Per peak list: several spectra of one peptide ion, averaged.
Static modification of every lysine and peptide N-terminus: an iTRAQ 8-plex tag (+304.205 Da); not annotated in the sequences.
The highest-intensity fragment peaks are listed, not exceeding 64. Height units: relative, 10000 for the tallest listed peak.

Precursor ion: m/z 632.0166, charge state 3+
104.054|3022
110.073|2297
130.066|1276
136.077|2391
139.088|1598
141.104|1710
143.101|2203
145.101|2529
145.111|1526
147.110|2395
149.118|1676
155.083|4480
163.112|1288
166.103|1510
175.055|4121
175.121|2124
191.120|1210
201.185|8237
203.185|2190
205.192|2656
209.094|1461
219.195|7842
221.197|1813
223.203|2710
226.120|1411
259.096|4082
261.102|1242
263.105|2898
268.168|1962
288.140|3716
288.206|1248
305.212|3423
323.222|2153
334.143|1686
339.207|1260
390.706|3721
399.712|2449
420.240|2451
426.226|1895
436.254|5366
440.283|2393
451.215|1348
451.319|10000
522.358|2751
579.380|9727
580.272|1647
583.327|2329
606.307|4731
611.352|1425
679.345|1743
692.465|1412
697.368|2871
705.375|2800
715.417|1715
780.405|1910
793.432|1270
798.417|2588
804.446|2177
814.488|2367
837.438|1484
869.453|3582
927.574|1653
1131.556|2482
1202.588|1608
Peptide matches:
#1 MFNTAFDALGAK (confidence 0.99)
Chemical formula: C72[13C]14H136N20[15N]2O23S
Monoisotopic mass: 1893.0280 Da
Bond coverage: 10 of 11
Species: Escherichia coli
Fragment annotation: {"immonium M": 104.054, "tag ion": 305.212, "int. AFD": 334.143, "b(1)": 436.254, "y(1)": 451.319, "y(2)": 522.358, "y(3)": 579.380, "b(2)": 583.327, "y(4)": 692.465, "b(3)": 697.368, "b(4)-H2O": 780.405, "b(4)": 798.417, "b(5)": 869.453, "b(7)": 1131.556, "b(8)": 1202.588}

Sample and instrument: The sample is from Escherichia coli. Peptide fragmentation: HCD.